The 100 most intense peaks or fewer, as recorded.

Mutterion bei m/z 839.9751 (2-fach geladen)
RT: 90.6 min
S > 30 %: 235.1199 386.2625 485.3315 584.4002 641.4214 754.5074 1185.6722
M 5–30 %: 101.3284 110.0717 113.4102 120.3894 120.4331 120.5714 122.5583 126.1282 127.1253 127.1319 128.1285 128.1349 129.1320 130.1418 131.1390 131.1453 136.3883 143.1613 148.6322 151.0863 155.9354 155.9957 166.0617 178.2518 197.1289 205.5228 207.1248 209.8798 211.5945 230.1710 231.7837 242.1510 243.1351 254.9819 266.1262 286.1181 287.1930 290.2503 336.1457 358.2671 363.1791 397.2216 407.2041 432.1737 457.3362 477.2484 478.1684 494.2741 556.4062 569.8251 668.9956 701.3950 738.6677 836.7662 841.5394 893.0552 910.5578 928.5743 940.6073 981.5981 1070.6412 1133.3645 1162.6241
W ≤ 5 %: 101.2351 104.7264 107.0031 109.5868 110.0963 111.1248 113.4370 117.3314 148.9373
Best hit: (tmt)-GVVVGLSSAADPHQL
ID confidence: 99%
Molecular formula: C71[13C]4H124N19[15N]O23 | Calculated mass: 1677.9253 Da | Mass error: +6.2 ppm | Bonds covered: 10 of 14 | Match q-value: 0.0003 | Protein: Uncharacterized protein (Dhaf_4042, B8FT36) | Organism: Desulfitobacterium hafniense | Precursor neutral mass: 1677.936 Da | Cleavage: one end was not made by the enzyme | Residues whose order the peaks leave open: H13-L15
Fragment assignments: 110.0717 immonium H, 126.1282 reporter ion, 127.1253 reporter ion, 127.1319 reporter ion, 128.1285 reporter ion, 128.1349 reporter ion, 129.1320 reporter ion, 130.1418 reporter ion, 131.1390 reporter ion, 131.1453 reporter ion, 207.1248 internal PH-CO, 230.1710 tag ion, 235.1199 internal PH, 242.1510 y2-H2O, 243.1351 y2-NH3, 266.1262 internal HQ, 287.1930 b1, 358.2671 a2, 363.1791 internal PHQ, 386.2625 b2, 397.2216 y3, 457.3362 a3, 477.2484 y4-NH3, 485.3315 b3, 494.2741 y4, 556.4062 a4, 584.4002 b4, 641.4214 b5, 701.3950 b13-H2O 2+, 754.5074 b6, 910.5578 b8-H2O, 928.5743 b8, 981.5981 b9-H2O, 1070.6412 b10, 1185.6722 b11

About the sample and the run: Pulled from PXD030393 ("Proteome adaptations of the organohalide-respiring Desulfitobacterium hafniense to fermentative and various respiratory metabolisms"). Sample organism: Desulfitobacterium hafniense DCB-2. Sample conditions: strain: DCB-2; material: cells; extract: OFF-Gel peptide fraction; fraction: 04. The digesting enzyme was trypsin. Acquired on Orbitrap Fusion Lumos with HCD.